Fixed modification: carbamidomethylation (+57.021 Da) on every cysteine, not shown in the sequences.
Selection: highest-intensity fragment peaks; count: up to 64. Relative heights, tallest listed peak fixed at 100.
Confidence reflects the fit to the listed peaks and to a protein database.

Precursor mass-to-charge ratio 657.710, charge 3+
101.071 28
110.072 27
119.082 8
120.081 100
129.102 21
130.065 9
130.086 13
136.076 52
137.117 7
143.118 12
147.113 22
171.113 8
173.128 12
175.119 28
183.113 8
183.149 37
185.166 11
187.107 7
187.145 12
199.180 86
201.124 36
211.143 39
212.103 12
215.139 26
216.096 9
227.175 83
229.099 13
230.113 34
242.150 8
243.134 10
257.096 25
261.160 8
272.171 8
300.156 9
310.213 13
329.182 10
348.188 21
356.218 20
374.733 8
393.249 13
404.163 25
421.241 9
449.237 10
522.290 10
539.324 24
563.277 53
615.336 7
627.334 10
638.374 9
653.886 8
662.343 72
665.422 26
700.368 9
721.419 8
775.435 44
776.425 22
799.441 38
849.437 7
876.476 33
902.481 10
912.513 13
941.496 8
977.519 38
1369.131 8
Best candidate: LLEPLVTQVTTLVNTSNK at M+1
Conf.: 90%
PTMs: none
Calculated mass: 1969.1096 Da
Cleavages seen: 12 of 17
Residues the ladder does not order: P4-V6, T7-V9
Identified fragments: immonium Q 101.071, y1-H2O 129.102, y1-NH3 130.086, y1 147.113, int VT-CO 173.128, int VT-H2O 183.113, int PL-CO 183.149, int TL-CO 187.145, a2 199.180, int VT 201.124, int PL 211.143, int TQ-H2O 212.103, int TL 215.139, int NT 216.096, b2 227.175, int TQ 230.113, int LE 243.134, y2 261.160, int PLV 310.213, int VTQ 329.182, y3 348.188, b3 356.218, y4 449.237, y5 563.277, y6 662.343, b6 665.422, y7 775.435, y15-NH3²⁺ 799.441, y8 876.476, y9 977.519

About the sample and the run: This sample is of Homo sapiens origin. Experimental condition: material: prostate tissue, formalin-fixed paraffin-embedded; method: Super-SILAC spike-in standard, SAX fractionation, Q Exactive; extract: whole cell protein extract, FASP digest. The digestion used trypsin. Fragment ions were generated by HCD.